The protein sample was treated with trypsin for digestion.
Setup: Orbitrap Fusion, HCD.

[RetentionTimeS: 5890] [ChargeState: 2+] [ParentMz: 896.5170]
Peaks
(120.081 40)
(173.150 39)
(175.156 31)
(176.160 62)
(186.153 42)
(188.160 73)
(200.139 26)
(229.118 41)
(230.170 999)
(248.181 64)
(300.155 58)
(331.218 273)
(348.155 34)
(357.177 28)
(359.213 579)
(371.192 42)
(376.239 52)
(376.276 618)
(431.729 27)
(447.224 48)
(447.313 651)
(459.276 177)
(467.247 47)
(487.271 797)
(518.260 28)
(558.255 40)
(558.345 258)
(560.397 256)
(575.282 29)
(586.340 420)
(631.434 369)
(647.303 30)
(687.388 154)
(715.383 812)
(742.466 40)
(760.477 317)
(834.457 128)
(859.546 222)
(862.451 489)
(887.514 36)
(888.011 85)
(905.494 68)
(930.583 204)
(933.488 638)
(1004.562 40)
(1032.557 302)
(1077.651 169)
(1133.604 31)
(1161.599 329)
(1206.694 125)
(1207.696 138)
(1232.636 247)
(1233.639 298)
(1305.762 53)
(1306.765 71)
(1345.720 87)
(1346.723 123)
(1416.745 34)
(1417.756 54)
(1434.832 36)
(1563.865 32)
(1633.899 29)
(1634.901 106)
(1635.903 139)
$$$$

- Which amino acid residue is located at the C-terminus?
  Lysine, i.e. K.

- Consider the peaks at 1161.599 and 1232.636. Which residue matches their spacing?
  For a gap of 71.037, the match is alanine (A), with residue mass 71.037.

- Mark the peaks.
  - y1, 376.28
- y2, 447.31
- y3, 560.40
- y4, 631.43
- y5, 760.48
- y6, 859.55
- y7, 930.58
- y8, 1077.65
- y9, 1206.69
- y10, 1305.76
- b1, 359.21
- b2, 487.27
- b3, 586.34
- b4, 715.38
- b5, 862.45
- b6, 933.49
- b7, 1032.56
- b8, 1161.60
- b9, 1232.64
- b10, 1345.72
- b11, 1416.75
- y5-H2O, 742.47
- a1, 331.22
- a2, 459.28
- a3, 558.35
- a4, 687.39
- a5, 834.46
- a6, 905.49
- a7, 1004.56
- a8, 1133.60
- prec-H2O 2+, 887.51
- prec-NH3 2+, 888.01
- int. VE, 229.12
- int. AVE, 300.16
- int. EFA, 348.16
- int. QVE, 357.18
- int. AVEA, 371.19
- int. VEFA, 447.22
- immonium F, 120.08
- whole tag, 230.17
- y9 isotope, 1207.70
- b9 isotope, 1233.64
- y10 isotope, 1306.77
- b10 isotope, 1346.72
- b11 isotope, 1417.76

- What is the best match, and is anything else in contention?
  [+229.1629]-EQVEFAVEAIAK[+229.1629] (prob. 99%)

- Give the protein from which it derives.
  Myosin heavy chain, non-muscle (zip, Q99323), residues 507 to 518 (not unique: other genes encoding it, 2).

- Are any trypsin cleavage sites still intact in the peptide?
  Zero.